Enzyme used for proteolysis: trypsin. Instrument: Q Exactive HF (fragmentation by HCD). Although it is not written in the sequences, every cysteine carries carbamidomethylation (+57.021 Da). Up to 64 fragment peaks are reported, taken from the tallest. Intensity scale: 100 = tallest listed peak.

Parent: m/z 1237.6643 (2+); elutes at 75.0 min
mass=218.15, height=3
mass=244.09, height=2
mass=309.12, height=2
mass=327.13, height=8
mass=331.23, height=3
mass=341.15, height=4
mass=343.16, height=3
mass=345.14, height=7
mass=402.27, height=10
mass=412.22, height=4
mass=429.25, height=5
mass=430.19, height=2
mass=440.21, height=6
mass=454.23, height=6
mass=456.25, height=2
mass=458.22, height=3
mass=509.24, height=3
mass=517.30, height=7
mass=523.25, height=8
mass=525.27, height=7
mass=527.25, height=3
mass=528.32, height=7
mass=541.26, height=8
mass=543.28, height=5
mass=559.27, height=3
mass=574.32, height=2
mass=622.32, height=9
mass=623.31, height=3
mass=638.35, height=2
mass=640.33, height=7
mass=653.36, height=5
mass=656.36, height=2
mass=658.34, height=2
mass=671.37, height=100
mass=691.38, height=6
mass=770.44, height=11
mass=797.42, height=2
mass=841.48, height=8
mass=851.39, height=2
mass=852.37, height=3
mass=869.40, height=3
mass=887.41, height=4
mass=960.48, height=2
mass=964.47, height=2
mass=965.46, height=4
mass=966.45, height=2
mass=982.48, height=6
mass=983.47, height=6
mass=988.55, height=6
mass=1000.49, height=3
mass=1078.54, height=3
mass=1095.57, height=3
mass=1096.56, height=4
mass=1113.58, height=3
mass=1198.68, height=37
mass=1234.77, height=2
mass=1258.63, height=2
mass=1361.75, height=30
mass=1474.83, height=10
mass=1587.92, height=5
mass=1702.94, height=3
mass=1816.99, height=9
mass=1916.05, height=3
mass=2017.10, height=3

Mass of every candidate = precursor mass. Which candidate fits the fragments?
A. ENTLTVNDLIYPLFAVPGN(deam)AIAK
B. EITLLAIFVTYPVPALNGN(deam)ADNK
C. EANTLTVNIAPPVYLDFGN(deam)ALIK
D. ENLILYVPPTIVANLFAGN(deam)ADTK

A, that is, ENTLTVNDLIYPLFAVPGN(deam)AIAK.

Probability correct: 0.99
Labelled peaks:
- y2, 218.15
- b2, 244.09
- b3-H2O, 327.13
- y3, 331.23
- PGN(deam)A internal, 341.15
- NDL internal, 343.16
- b3, 345.14
- y4, 402.27
- PLFA internal, 429.25
- TVND internal, 430.19
- b4-H2O, 440.21
- PGN(deam)AI internal, 454.23
- NDLI internal, 456.25
- b4, 458.22
- y5, 517.30
- PGN(deam)AIA internal, 525.27
- PLFAV internal, 528.32
- b5-H2O, 541.26
- b5, 559.27
- y6, 574.32
- b6-H2O, 640.33
- b6, 658.34
- y7, 671.37
- y8, 770.44
- y9, 841.48
- b8-H2O, 869.40
- b8, 887.41
- b9-H2O, 982.48
- b9-NH3, 983.47
- y10, 988.55
- b9, 1000.49
- b10-H2O, 1095.57
- b10-NH3, 1096.56
- b10, 1113.58
- y12, 1198.68
- b11-H2O, 1258.63
- y13, 1361.75
- y14, 1474.83
- y15, 1587.92
- y16, 1702.94
- y17, 1816.99
- y18, 1916.05
- y19, 2017.10